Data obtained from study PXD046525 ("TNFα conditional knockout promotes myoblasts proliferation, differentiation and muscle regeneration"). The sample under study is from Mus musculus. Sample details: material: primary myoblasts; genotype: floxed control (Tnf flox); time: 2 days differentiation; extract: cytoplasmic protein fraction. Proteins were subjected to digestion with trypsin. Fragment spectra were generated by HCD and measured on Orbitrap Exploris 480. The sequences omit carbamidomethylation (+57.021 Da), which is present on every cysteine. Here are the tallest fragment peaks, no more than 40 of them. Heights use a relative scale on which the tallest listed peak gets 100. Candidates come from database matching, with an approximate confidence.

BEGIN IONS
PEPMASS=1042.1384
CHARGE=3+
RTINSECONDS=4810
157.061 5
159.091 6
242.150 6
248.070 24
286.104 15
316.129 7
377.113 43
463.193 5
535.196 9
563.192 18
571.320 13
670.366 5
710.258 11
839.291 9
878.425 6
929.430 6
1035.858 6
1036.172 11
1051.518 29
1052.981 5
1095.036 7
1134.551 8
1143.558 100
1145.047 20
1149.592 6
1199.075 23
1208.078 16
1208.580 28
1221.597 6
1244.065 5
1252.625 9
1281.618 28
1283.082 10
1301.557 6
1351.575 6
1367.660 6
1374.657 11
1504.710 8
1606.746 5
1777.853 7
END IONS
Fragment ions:
ion	m/z
Imm-W	159.091
b_2	248.070
internal EW	316.129
b_3	377.113
a_4	535.196
b_4	563.192
b_5	710.258
b_6	839.291
y_7	878.425
y_19^2+	1051.518
y_20^2+	1095.036
y_21-18^2+	1134.551
y_21^2+	1143.558
y_22-18^2+	1199.075
y_22^2+	1208.078
y_22^2+ isotope	1208.580
y_11	1252.625
y_23^2+	1281.618
y_12	1367.660
y_24^2+	1374.657
y_13	1504.710
y_16	1777.853
Assignment: SCEWFEPSPQVTATHDGGFLSLECEIK
P(correct): 90%
Formula: C137H202N34O46S2
Error: -0.6 ppm
Backbone bonds with an ion: 12 of 26
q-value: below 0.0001
Species: Mus musculus
Order not shown by the fragments: S1-C2, P9-V11, T12-T14, G17-L20, S21-K27